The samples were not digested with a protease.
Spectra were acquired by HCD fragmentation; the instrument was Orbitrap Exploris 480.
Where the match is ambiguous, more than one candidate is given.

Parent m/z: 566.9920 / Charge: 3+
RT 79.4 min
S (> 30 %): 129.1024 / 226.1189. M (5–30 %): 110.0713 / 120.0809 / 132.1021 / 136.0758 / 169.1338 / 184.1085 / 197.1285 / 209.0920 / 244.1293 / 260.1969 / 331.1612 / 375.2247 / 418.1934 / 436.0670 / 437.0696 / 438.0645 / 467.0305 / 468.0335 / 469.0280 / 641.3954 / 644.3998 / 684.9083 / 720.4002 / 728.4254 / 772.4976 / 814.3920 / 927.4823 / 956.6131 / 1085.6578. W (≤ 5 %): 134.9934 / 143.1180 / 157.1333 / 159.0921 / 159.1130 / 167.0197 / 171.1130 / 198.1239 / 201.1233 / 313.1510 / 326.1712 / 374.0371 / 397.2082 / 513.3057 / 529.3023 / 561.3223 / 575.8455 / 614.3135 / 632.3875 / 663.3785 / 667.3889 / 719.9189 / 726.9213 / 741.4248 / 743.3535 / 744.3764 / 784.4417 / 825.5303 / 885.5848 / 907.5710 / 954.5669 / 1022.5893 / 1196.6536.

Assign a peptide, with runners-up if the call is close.
1. DKSSPVEALKGLVDKL (very strong, 99%)

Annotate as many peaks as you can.
132.1021 is y1 +L | 260.1969 is y2 +K | 375.2247 is y3 +D | 644.3998 is y6 +GLV | 772.4976 is y7 +K | 885.5848 is y8 +L | 956.6131 is y9 +A | 1085.6578 is y10 +E | 641.3954 is y12++ +PV | 684.9083 is y13++ +S | 728.4254 is y14++ +S | 244.1293 is b2 +DK | 331.1612 is b3 +S | 418.1934 is b4 +S | 614.3135 is b6 +PV | 743.3535 is b7 +E | 814.3920 is b8 +A | 927.4823 is b9 +L | 720.4002 is b14++ | 784.4417 is b15++ +K | 632.3875 is y12-H2O++ | 719.9189 is y14-NH3++ | 226.1189 is b2-H2O | 313.1510 is b3-H2O | 561.3223 is precursor-NH3+++ | 143.1180 is int. GL-CO | 169.1338 is int. PV-CO | 171.1130 is int. GL | 197.1285 is int. PV | 326.1712 is int. PVE | 397.2082 is int. PVEA

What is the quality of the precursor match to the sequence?
The expected m/z is 566.9927, making the error -1.3 ppm.

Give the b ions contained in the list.
b2, b3, b4, b6, b7, b8, b9, b14 and b15.